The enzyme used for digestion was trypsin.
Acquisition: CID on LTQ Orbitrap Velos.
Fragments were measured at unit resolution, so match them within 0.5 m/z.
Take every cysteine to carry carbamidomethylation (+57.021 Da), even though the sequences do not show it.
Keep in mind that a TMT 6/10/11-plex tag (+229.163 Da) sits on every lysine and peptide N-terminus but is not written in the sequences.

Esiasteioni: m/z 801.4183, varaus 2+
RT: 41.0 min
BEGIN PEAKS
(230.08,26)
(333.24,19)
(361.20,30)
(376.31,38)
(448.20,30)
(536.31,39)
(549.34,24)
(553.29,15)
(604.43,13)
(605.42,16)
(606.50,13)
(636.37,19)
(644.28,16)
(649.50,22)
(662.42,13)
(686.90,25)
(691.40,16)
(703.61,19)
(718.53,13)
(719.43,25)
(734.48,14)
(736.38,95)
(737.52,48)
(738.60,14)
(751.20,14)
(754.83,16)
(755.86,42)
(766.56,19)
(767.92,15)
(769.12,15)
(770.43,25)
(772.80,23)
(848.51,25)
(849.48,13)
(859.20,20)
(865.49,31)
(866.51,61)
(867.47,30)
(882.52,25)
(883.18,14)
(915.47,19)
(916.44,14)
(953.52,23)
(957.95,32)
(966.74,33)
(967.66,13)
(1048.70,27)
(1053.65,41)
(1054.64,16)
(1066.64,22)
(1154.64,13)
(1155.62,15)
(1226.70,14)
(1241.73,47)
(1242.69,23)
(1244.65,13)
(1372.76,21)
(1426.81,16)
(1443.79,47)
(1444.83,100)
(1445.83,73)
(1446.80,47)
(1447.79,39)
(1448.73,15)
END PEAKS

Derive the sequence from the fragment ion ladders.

From precursor m/z 801.4183 and charge 2+, the neutral mass comes to 1600.822 Da.

y series, read from the C-terminus, beginning at water plus a proton (19.018):
y1 376.31: +357.29 = K(+229.16)
y2 536.31: +160.00 = C(+57.02)
y3 649.50: +113.19 = L/I
y4 736.38: +86.88 = S
y5 865.49: +129.11 = E
y6 966.74: +101.25 = T
y7 1053.65: +86.91 = S
y8 1154.64: +100.99 = T
y9 1241.73: +87.09 = S
What is left from the last y ion to MH+: 360.10 = M with the terminal +229.16

b series, reading in from the N-terminus, initial value a proton (1.007):
b1 361.20: +360.19 = M with the terminal +229.16
b2 448.20: +87.00 = S
b3 549.34: +101.14 = T
b4 636.37: +87.03 = S
b6 866.51: +230.14 = maybe D + D, or E + T, or M + V; order not shown
b7 953.52: +87.01 = S
b8 1066.64: +113.12 = L/I
b9 1226.70: +160.06 = C(+57.02)
Spacing between the final b ion and MH+ minus water: 357.12 = K(+229.16)

The matching sequence is MSTSTESLCK, which has a calculated mass of 1600.821 Da. The ladders do not distinguish L from I.

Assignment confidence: near certain
Marked peaks: a1 333.24, b1 361.20, y1 376.31, b2 448.20, y2 536.31, b3 549.34, b4 636.37, y3 649.50, y4-H2O 718.53, b5-H2O or y4-NH3 719.43, y4 736.38, y4 13C 737.52, b6-H2O or y5-NH3 848.51, y5 865.49, b6 866.51, b6 13C 867.47, b7 953.52, y6 966.74, y6 13C 967.66, b8-H2O 1048.70, y7 1053.65, y7 13C 1054.64, b8 1066.64, y8 1154.64, b9 1226.70, y9 1241.73, y9 13C 1242.69